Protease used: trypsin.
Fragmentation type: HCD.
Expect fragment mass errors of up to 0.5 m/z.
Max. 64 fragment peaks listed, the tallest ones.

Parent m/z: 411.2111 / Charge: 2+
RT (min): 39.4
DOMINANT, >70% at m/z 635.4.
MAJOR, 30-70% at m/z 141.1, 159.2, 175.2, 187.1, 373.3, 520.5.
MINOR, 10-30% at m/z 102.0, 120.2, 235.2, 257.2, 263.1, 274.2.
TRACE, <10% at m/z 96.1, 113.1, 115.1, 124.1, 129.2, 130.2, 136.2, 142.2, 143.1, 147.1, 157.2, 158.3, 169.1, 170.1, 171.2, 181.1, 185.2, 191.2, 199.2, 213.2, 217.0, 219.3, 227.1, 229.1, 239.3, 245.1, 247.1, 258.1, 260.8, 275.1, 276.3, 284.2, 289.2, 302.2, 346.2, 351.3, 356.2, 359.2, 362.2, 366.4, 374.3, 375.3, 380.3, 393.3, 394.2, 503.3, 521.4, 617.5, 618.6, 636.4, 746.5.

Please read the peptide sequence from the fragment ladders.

Taking the precursor at m/z 411.2111 with its charge of 2+, we get a neutral mass of 820.408 Da.

y ladder from the C-terminus, baseline water + proton = 19.018:
y1 175.2: +156.2 = R
y2 274.2: +99.0 = V
y3 373.3: +99.1 = V
y4 520.5: +147.2 = F
y5 635.4: +114.9 = D
End of the y ladder to MH+: 186.0 = a gap that could be W, or A + D, or E + G, or S + V

With a proton (1.007) as the starting point, the b ladder from the N-terminus reads:
b 187.1: +186.1 = a gap that could be W, or A + D, or E + G, or S + V
b 302.2: +115.1 = D

Putting the steps together: <gap 186.1>DFVVR. This is not a full sequence.

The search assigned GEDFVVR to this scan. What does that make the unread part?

The gap of 186.1 is GE, calculated 186.064.
Its calculated mass is 820.408 Da, and the precursor gives 820.408.

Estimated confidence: firm, 99%
Explained peaks: 175.2 is y1, 274.2 is y2, 373.3 is y3, 520.5 is y4, 635.4 is y5, 187.1 is b2, 302.2 is b3, 157.2 is y1-H2O, 257.2 is y2-NH3, 746.5 is y6-H2O, 169.1 is b2-H2O, 284.2 is b3-H2O, 159.2 is a2, 120.2 is imm(F), 374.3 is y3 isotope, 521.4 is y4 isotope, 636.4 is y5 isotope